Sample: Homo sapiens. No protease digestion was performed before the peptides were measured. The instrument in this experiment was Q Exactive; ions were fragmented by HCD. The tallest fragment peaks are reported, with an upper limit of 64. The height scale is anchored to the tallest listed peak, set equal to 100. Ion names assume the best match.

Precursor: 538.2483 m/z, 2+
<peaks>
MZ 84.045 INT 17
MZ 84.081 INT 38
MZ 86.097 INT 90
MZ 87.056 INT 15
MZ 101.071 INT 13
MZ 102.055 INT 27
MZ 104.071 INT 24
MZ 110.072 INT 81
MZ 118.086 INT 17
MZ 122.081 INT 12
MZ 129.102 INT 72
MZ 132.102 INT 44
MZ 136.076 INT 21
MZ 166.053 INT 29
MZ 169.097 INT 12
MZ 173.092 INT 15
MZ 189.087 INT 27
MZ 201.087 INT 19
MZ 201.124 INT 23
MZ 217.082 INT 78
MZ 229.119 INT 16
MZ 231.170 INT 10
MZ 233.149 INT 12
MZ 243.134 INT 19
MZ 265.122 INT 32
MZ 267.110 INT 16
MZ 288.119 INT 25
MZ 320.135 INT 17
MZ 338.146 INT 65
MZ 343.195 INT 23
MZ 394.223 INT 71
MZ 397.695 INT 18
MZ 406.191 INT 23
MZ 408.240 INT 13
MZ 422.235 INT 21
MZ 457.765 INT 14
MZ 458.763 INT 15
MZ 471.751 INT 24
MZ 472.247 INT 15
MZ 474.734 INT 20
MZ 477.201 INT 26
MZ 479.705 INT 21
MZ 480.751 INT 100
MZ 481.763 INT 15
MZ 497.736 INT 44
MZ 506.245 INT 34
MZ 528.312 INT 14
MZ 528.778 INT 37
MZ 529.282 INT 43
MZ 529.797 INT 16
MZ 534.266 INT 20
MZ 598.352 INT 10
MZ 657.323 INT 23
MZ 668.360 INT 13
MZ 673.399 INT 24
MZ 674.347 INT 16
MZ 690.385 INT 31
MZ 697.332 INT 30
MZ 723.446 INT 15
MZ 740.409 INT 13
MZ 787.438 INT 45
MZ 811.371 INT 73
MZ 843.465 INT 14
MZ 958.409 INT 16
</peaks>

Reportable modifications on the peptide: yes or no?
Yes, as follows: oxidation on M8.

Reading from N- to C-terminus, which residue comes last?
V = valine.

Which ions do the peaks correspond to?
{"y1 +V": 118.086, "y2 +M[+15.9949]": 265.122, "b2 +AE": 201.087, "b3 +H": 338.146, "b5 +PV": 534.266, "b6 +Y": 697.332, "b7 +N": 811.371, "b7²⁺": 406.191, "b8 +M[+15.9949]": 958.409, "b8²⁺": 479.705, "y2-CH4SO": 201.124, "y6-CH4SO": 674.347, "b3-H2O": 320.135, "a2": 173.092, "parent-CH4SO²⁺": 506.245, "immonium E-H2O": 84.045, "immonium N": 87.056, "immonium E": 102.055, "immonium H": 110.072, "immonium Y": 136.076}

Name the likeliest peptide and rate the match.
AEHPVYNM[+15.9949]V
Reliability: 99%
Runners-up: none close

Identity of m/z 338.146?
m/z 338.146 = b3; the first 3 residues (AEH), charge 1+.